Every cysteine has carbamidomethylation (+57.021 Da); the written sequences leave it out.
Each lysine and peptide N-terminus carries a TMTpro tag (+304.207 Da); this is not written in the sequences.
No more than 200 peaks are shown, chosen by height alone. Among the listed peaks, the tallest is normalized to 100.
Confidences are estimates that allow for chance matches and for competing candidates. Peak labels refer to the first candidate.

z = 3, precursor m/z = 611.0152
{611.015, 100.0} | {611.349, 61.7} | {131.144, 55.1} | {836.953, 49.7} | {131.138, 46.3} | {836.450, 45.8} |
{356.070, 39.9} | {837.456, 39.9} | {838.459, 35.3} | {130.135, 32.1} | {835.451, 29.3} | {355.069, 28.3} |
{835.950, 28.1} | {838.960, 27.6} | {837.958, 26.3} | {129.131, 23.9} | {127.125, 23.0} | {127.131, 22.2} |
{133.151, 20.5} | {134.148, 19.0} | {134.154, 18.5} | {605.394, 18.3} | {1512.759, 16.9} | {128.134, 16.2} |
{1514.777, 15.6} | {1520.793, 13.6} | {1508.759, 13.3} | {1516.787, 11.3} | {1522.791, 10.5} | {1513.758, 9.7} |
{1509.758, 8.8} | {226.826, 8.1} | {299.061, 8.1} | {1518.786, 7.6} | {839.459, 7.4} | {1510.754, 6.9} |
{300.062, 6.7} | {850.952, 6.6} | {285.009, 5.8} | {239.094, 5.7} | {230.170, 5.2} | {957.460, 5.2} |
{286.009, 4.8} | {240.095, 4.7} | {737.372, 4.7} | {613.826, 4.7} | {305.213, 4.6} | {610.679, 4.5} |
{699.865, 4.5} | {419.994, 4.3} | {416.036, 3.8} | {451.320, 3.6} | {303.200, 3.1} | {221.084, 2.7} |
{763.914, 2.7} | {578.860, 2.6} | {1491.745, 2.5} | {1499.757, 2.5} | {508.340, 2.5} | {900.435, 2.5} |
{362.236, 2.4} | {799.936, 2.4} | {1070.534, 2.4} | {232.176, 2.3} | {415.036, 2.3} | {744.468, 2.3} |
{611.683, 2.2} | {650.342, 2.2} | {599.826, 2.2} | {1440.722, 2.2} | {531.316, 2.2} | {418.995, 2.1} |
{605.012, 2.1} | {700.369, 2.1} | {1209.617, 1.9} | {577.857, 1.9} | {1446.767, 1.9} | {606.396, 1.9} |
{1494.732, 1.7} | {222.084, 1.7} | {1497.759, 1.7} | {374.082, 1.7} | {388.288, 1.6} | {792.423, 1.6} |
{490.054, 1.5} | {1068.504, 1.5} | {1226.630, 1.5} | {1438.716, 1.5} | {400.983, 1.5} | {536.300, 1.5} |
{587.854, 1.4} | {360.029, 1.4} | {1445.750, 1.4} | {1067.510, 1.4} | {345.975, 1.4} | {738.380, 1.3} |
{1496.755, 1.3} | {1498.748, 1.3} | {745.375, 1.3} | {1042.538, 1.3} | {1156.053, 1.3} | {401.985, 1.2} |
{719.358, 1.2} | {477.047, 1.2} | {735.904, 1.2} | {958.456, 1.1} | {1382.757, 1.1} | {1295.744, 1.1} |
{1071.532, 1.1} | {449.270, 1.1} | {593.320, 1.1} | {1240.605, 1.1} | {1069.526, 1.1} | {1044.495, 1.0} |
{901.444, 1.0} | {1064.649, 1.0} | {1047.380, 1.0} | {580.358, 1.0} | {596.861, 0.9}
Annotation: 127.125 (reporter ion), 127.131 (reporter ion), 128.134 (reporter ion), 129.131 (reporter ion), 130.135 (reporter ion), 131.138 (reporter ion), 131.144 (reporter ion), 133.151 (reporter ion), 134.148 (reporter ion), 134.154 (reporter ion), 303.200 (y3(2+)), 305.213 (intact tag), 362.236 (b1), 449.270 (b2), 451.320 (y1), 508.340 (y2), 536.300 (b3), 593.320 (b4), 605.012 (precursor-H2O(3+)), 605.394 (y3), 606.396 (y3 M+1), 611.015 (precursor(3+)), 611.349 (precursor(3+) M+1), 611.683 (precursor(3+) M+2), 613.826 (b10(2+)), 650.342 (b5), 719.358 (b6-H2O), 737.372 (b6), 738.380 (b6 M+1), 744.468 (y4-NH3), 900.435 (b7), 901.444 (b7 M+1), 957.460 (b8), 958.456 (b8 M+1), 1070.534 (b9), 1071.532 (b9 M+1), 1209.617 (b10-NH3), 1226.630 (b10), 1295.744 (y10), 1382.757 (y11)
Interpretation: GSSGGSYGLRPGK (prob. 99%)
Intensity explained: 46% | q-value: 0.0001 | Protein: Uncharacterized protein (Bd3839, Q6MGT3) | Organism: Bdellovibrio bacteriovorus | Measured neutral mass: 1830.024 Da | Order not shown by the fragments: none

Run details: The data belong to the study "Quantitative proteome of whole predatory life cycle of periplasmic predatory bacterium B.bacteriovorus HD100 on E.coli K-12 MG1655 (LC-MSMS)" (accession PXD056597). Sample from Bdellovibrio bacteriovorus HD100. Sample conditions: strain: HD100 and K-12 MG1655; material: cell pellet; genotype: wild type; medium: Ca/HEPES buffer. The protein sample was treated with trypsin for digestion. Spectra were acquired on Orbitrap Fusion Lumos.